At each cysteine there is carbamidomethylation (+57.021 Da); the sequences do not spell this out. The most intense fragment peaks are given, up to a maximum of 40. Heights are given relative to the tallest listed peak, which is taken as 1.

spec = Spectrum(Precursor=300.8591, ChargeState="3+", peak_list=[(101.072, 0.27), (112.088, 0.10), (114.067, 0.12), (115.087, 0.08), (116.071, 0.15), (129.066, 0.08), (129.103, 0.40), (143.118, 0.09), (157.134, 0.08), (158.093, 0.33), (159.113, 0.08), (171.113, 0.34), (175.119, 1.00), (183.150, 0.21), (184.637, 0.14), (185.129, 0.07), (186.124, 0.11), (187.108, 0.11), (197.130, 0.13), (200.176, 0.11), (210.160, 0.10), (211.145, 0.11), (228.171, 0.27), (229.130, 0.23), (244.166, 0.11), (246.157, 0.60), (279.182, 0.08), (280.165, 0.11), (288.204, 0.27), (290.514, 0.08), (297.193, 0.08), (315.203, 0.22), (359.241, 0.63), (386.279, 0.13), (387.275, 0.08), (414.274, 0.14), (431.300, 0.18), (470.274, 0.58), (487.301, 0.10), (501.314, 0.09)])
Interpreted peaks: 101.072 Imm-Q; 112.088 Imm-R-NH3; 157.134 internal LA-CO; 158.093 y1-NH3; 159.113 internal VS-CO; 175.119 y1; 185.129 internal LA; 187.108 internal VS; 200.176 a2; 210.160 b2-H2O; 211.145 b2-NH3; 228.171 b2; 229.130 y2-NH3; 246.157 y2; 297.193 b3-H2O; 315.203 b3; 359.241 y3; 386.279 a4; 414.274 b4; 470.274 y4-NH3; 487.301 y4
Proposed sequence: KVSVQLAR
Match probability: 0.99
PTMs: none | Formula: C39H73N13O11 | Mass error: +0.2 ppm | Explained intensity: 65% | Bond coverage: 6 of 7 | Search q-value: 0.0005 | Protein match: Grp1p (NCU07735, Q7S8Q6) | Protein positions: 121-128 | Protein's organism: Neurospora crassa | Neutral mass: 899.555 Da

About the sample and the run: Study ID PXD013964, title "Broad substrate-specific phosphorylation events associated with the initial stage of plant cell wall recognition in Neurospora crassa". The sample was taken from Neurospora crassa. Recorded for this sample: strain: FGSC 2489; genotype: wild type; medium: Vogel's salts, pre-grown on 2% sucrose; treatment: D-xylose; dose: 2 mM; time: 2 minute. Digestion of the proteins employed trypsin. Mass spectrometer used: Q Exactive.